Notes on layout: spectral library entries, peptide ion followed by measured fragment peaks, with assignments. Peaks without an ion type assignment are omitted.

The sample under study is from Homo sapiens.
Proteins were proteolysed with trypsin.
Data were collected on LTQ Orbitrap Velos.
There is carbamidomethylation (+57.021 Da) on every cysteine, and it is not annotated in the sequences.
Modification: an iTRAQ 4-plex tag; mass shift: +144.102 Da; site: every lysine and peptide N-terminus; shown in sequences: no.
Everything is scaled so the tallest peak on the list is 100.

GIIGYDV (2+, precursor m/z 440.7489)
118.086 = 40 <y1>
136.076 = 69 <Imm-Y>
174.136 = 9 <a1>
193.098 = 19 <internal-GY-CO>
202.132 = 70 <b1>
215.103 = 6 <y2-H2O>
221.092 = 5 <internal-GY>
233.114 = 16 <y2>
251.103 = 1 <internal-YD-CO>
279.098 = 5 <internal-YD>
287.222 = 75 <a2>
315.216 = 100 <b2>
336.119 = 1 <internal-GYD>
400.306 = 21 <a3>
428.300 = 23 <b3>
485.322 = 40 <b4>
763.408 = 2 <b6>
Estimated probability: 99%

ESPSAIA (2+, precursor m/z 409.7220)
102.055 = 17 <Imm-E>
145.108 = 28 <intact tag>
203.139 = 9 <y2>
246.157 = 18 <a1>
274.153 = 41 <b1>
333.190 = 4 <a2>
361.185 = 43 <b2>
458.237 = 4 <b3>
517.275 = 16 <a4>
527.259 = 100 <b4-H2O>
545.270 = 69 <b4>
588.312 = 20 <a5>
598.297 = 30 <b5-H2O>
616.307 = 21 <b5>
Estimated probability: 95%

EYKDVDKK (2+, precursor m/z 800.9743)
145.109 = 17 <intact tag>
246.159 = 13 <a1>
274.155 = 13 <b1>
291.217 = 30 <y1>
551.299 = 8 <internal-YKD>
563.417 = 100 <y2>
664.407 = 10 <y7^2>
678.445 = 10 <y3>
709.418 = 7 <b3>
777.512 = 18 <y4>
824.446 = 34 <b4>
892.544 = 10 <y5>
1038.547 = 14 <b6>
Estimated probability: 99%

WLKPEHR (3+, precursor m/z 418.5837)
110.071 = 52 <Imm-H>
145.108 = 39 <intact tag>
158.093 = 13 <y1-NH3>
175.120 = 100 <y1>
294.169 = 7 <y2-H2O>
312.179 = 77 <y2>
331.190 = 20 <b1>
358.740 = 31 <b3^2>
405.741 = 25 <y5^2>
462.283 = 35 <y6^2>
471.788 = 41 <b5^2>
499.303 = 8 <internal-KPE>
521.248 = 7 <y4-NH3>
538.275 = 71 <y4>
540.323 = 9 <b6^2>
612.390 = 7 <internal-LKPE>
716.472 = 7 <b3>
810.472 = 11 <y5>
Estimated probability: 98%